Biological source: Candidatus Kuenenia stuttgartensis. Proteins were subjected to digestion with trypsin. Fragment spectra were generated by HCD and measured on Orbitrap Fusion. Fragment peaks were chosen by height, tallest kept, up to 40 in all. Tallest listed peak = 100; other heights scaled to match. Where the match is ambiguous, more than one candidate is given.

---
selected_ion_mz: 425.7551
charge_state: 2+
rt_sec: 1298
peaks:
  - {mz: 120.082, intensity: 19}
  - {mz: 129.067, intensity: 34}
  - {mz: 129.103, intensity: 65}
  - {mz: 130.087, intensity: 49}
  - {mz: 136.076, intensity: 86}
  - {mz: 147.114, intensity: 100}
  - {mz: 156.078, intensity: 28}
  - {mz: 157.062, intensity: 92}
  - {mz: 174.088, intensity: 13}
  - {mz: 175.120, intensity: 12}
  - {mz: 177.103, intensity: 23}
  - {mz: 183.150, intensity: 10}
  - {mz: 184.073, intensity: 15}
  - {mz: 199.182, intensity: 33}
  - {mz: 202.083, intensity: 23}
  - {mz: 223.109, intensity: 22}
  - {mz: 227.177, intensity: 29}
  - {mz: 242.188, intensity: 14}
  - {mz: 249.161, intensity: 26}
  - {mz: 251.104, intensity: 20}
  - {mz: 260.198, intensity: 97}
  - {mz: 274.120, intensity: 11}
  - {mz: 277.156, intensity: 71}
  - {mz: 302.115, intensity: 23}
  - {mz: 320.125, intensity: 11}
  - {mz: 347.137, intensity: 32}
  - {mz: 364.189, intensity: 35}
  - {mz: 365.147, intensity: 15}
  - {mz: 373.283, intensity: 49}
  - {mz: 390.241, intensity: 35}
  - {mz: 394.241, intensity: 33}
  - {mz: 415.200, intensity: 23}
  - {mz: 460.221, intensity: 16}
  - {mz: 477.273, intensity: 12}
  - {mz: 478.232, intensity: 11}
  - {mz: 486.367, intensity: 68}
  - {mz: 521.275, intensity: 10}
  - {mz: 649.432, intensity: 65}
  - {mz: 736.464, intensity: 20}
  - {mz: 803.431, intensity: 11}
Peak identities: 129.103: y1-18, 130.087: y1-17, 136.076: imm. Y, 147.114: y1, 174.088: a2, 184.073: b2-18, 199.182: int LI-28, 202.083: b2, 223.109: int SY-28, 227.177: int LI, 242.188: y2-18, 249.161: int YL-28, 251.104: int SY, 260.198: y2, 277.156: int YL, 347.137: b3-18, 364.189: int SYL, 365.147: b3, 373.283: y3, 390.241: int YLI, 460.221: b4-18, 477.273: int SYLI, 478.232: b4, 486.367: y4, 649.432: y5, 736.464: y6
Match: (+57.02)-GSYLIIK
Est. probability: 0.85
PTMs: carbamidomethylation on the N-terminus
Elemental formula: C40H67N9O11
Precursor error: -0.4 ppm
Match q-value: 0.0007
From protein: Large ribosomal subunit protein uL3 (rplC, A0A2C9CKH7)
Residues: 198-204
Organism: Kuenenia stuttgartiensis
Residues the ladder does not order: none